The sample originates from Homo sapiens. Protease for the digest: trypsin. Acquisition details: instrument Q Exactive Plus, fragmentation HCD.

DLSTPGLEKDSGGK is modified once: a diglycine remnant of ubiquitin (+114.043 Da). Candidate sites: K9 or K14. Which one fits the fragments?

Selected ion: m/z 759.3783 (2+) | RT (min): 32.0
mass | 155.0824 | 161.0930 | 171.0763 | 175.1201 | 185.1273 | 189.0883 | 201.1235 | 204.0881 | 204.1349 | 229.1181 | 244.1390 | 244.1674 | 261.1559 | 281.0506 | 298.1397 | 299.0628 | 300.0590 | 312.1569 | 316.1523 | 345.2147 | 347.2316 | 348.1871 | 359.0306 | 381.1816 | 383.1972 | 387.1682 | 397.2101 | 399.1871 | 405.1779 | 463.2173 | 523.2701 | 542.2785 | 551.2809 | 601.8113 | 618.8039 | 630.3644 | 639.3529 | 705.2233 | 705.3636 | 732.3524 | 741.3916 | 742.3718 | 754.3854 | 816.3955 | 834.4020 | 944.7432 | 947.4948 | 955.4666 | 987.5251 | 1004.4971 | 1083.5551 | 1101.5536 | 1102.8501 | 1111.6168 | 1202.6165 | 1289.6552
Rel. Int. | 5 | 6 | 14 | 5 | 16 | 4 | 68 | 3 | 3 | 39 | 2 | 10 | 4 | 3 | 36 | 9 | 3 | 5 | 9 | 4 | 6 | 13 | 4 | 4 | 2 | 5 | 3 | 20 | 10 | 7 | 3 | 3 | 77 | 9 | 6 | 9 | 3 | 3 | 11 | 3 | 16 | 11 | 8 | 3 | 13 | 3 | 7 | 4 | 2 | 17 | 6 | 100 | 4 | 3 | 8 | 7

The modification lies on K9, hence DLSTPGLEK[GG]DSGGK. It is K9, and not K14, that fits y2 at 204.1349, y4 at 348.1871 and y5 at 463.2173.

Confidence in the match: 0.99
Peaks accounted for: 204.1349 y2 +GK, 261.1559 y3 +G, 348.1871 y4 +S, 463.2173 y5 +D, 705.3636 y6 +K[GG], 834.4020 y7 +E, 947.4948 y8 +L, 1004.4971 y9 +G, 1101.5536 y10 +P, 551.2809 y10++, 1202.6165 y11 +T, 601.8113 y11++, 1289.6552 y12 +S, 229.1181 b2 +DL, 316.1523 b3 +S, 816.3955 y7-H2O, 1083.5551 y10-H2O, 542.2785 y10-H2O++, 298.1397 b3-H2O, 399.1871 b4-H2O, 201.1235 a2, 155.0824 int(PG), 161.0930 int(ST-CO), 171.0763 int(ST-H2O), 189.0883 int(ST), 397.2101 int(PGLE), 639.3529 int(PGLEK[GG])